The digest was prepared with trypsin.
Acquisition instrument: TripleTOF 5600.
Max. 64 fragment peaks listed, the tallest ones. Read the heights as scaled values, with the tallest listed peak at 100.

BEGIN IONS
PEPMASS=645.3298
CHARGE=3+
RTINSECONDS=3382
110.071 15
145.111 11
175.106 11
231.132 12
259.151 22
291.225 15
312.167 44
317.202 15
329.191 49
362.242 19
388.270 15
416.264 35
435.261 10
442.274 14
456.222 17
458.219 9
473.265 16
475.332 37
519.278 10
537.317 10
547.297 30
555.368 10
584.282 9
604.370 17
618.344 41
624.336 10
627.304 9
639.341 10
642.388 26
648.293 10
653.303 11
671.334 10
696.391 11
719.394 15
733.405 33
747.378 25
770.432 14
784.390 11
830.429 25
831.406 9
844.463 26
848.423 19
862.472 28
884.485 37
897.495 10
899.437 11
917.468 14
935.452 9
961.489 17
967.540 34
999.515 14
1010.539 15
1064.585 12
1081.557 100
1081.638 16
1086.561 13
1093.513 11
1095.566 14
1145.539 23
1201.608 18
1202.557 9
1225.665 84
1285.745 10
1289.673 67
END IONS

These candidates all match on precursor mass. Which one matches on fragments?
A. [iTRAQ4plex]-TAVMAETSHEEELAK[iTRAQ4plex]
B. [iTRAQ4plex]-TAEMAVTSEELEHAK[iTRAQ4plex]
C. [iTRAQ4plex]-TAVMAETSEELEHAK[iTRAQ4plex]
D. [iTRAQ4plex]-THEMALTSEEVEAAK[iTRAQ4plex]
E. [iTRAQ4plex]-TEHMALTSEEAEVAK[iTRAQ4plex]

Option: A; peptide: [iTRAQ4plex]-TAVMAETSHEEELAK[iTRAQ4plex]. b and y ions that find a matching peak: 11 for A, 5 for B, 8 for C, 0 for D and 0 for E.

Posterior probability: 99%
Peaks accounted for:
110.07  imm. H
362.24  y(2)
388.27  a(3)
416.26  b(3)
475.33  y(3)
547.30  b(4)
604.37  y(4)
618.34  b(5)
733.41  y(5)
747.38  b(6)
830.43  b(7)-H2O
844.46  y(6)-H2O
848.42  b(7)
862.47  y(6)
917.47  b(8)-H2O
935.45  b(8)
999.52  y(7)
1086.56  y(8)
Likely also present: [iTRAQ4plex]-NM[Oxidation]NQSLLPGR [z=2] - y(3) 329.19, y(4) 442.27, y(6) 642.39, y(8) 884.49, b(7) 961.49